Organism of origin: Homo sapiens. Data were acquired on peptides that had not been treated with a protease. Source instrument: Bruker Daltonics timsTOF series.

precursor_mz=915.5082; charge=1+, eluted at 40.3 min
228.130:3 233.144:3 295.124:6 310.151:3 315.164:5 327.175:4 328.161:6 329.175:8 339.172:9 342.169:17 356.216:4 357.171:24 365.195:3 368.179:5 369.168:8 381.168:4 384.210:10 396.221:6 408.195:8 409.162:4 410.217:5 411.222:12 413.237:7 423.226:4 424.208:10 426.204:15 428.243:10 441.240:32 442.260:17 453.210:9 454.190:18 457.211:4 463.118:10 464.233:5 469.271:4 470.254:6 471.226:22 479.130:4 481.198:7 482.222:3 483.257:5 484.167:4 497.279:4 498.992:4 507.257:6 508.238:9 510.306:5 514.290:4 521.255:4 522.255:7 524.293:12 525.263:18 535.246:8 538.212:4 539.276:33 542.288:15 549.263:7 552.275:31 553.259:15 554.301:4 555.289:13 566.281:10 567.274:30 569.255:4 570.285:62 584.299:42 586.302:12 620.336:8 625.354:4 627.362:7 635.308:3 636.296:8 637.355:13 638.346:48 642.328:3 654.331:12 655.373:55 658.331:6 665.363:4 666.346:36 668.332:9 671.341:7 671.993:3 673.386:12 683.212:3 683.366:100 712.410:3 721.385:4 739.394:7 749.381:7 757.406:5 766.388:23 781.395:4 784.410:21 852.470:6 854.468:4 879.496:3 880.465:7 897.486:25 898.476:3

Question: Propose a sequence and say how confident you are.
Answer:
  IEGGLNVTL: secure, 99%

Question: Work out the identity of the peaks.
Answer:
b(7): 683.366
y(7)-H2O: 655.373
b(6): 584.299
b(7)-NH3: 666.346
b(6)-NH3: 567.274
parent-H2O: 897.486
b(4): 357.171
b(8)-H2O: 766.388
b(8): 784.410
a(5): 442.260
int(GGLN): 342.169
y(7): 673.386
y(4)-H2O: 428.243
b(6)-H2O: 566.281
a(4): 329.175
b(5): 470.254
int(NVT): 315.164
b(7)-H2O: 665.363
parent-NH3: 898.476
int(GGL): 228.130
y(2): 233.144

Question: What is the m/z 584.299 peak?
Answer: You are looking at b(6) at m/z 584.299, which corresponds to the first 6 residues (IEGGLN), charge 1+.